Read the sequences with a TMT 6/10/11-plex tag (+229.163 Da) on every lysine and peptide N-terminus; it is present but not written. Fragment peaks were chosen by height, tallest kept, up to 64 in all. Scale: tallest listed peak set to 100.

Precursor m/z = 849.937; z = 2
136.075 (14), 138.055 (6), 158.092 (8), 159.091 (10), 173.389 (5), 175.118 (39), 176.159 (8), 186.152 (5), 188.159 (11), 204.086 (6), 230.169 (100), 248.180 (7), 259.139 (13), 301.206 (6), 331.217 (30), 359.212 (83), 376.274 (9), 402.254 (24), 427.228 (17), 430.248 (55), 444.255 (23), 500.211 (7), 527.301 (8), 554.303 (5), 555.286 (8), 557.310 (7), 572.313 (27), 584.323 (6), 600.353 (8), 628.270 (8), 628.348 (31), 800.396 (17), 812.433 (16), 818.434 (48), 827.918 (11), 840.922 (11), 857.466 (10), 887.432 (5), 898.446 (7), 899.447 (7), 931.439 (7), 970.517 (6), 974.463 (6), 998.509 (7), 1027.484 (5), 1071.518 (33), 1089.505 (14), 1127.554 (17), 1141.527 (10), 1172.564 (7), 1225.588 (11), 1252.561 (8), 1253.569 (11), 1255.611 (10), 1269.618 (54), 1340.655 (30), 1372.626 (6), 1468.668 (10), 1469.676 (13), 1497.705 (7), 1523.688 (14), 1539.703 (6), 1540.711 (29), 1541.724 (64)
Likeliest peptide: EAPTPSWEQPATR (99%)
Matched intensity: 64%; Bonds covered: 10 of 12; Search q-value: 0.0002; Neutral mass: 1697.859 Da
Identified fragments: 158.092 y1-NH3; 159.091 imm(W); 175.118 y1; 230.169 tag ion; 259.139 y2-NH3; 331.217 a1; 359.212 b1; 402.254 a2; 427.228 y4-NH3; 430.248 b2; 444.255 y4; 500.211 PSWE internal; 527.301 b3; 554.303 y5-H2O; 555.286 y5-NH3; 572.313 y5; 600.353 a4; 628.270 PSWEQ internal; 628.348 b4; 812.433 b6; 840.922 prec-H2O(2+); 887.432 y7; 970.517 a7; 974.463 y8; 998.509 b7; 1071.518 y9; 1127.554 b8; 1172.564 y10; 1255.611 b9; 1269.618 y11; 1340.655 y12

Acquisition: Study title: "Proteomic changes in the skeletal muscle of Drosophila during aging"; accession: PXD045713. The sample under study is from Drosophila melanogaster. Sample details: run type: fraction series; strain: w1118; material: thorax (skeletal muscle), male; mixed conditions: age 1 week and 8 weeks; fraction: 5. The enzyme used for digestion was trypsin. Mass spectrometer Orbitrap Fusion, fragmentation HCD.